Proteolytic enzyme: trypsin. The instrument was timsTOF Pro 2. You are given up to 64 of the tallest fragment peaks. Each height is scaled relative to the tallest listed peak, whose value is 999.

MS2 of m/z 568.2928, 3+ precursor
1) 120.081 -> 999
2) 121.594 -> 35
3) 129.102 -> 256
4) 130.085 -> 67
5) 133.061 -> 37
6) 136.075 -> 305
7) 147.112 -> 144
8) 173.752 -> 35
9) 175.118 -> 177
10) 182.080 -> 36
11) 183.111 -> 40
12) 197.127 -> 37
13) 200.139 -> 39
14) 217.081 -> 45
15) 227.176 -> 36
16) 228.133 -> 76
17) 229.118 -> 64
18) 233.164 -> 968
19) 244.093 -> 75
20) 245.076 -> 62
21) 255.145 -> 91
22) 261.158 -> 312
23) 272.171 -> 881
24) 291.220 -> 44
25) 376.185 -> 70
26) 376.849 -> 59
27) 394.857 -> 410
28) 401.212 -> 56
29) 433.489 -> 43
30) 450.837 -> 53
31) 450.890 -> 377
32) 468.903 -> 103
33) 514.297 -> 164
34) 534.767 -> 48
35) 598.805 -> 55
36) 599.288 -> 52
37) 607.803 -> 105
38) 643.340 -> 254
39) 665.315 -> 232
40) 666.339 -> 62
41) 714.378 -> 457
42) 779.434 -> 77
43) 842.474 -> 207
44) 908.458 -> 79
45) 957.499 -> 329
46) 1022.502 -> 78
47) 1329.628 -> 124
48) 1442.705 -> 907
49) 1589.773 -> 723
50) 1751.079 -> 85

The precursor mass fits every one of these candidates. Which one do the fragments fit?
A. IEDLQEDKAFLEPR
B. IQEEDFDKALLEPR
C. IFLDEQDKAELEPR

(C)
Counting the matched b and y ions gives 5 for A, 5 for B and 14 for C.

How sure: 99%
Identified fragments: 120.081 is imm. F | 233.164 is a2 | 1442.705 is y12 | 272.171 is y2 | 1589.773 is y13 | 714.378 is y6 | 957.499 is y8 | 261.158 is b2 | 643.340 is y5 | 665.315 is y11++ | 842.474 is y7 | 175.118 is y1 | 514.297 is y4 | 1329.628 is y11 | 607.803 is y10++ | 255.145 is y2-NH3 | 244.093 is int QD | 376.185 is int FLD | 229.118 is int LD | 245.076 is int DE | 401.212 is y3 | 599.288 is y10-NH3++ | 534.767 is y9-NH3++ | 217.081 is int DE-CO | 200.139 is int KA